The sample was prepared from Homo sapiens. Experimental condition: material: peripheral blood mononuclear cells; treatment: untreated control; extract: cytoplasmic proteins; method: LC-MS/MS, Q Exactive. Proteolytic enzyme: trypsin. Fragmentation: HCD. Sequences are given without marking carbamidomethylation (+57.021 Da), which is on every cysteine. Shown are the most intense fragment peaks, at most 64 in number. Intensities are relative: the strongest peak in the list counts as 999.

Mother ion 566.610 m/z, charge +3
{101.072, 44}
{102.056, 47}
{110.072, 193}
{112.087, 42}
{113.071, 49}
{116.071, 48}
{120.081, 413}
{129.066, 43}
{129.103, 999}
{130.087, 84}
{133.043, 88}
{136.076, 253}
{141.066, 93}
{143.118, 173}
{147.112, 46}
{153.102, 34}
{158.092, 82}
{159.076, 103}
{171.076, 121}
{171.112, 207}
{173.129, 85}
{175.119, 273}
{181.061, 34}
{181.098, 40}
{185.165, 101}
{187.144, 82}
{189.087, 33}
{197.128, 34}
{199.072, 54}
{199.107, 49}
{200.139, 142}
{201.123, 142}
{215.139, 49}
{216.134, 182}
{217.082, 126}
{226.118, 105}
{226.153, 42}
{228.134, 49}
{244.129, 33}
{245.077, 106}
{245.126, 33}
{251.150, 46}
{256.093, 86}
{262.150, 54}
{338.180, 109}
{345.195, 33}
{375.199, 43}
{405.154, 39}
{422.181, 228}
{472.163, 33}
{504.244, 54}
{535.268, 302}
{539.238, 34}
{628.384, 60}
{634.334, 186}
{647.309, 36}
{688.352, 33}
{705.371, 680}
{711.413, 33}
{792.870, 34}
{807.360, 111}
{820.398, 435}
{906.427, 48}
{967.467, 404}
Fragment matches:
102.056,Imm-E
112.087,Imm-R-NH3
120.081,Imm-F
133.043,Imm-C(cam)
141.066,int GT-H2O
143.118,a2
153.102,b2-H2O
158.092,y1-NH3
159.076,int GT
171.112,b2
175.119,y1
189.087,int TD-CO
199.072,int TD-H2O
216.134,int SK
217.082,int TD
245.077,int DE
245.126,y2-NH3
262.150,y2
405.154,y3-NH3
422.181,y3
535.268,y4
634.334,y5
705.371,y6
792.870,y14++
820.398,y7
967.467,y8
Possible sequences:
1. LGTDESKFN(deam)AVLCSR (prob. 0.99)
Mods: deamidation on N9 | Chemical formula: C71H116N20O26S | Intensity explained: 55% | Measured neutral mass: 1696.808 Da | Residues whose order the peaks leave open: T3-K7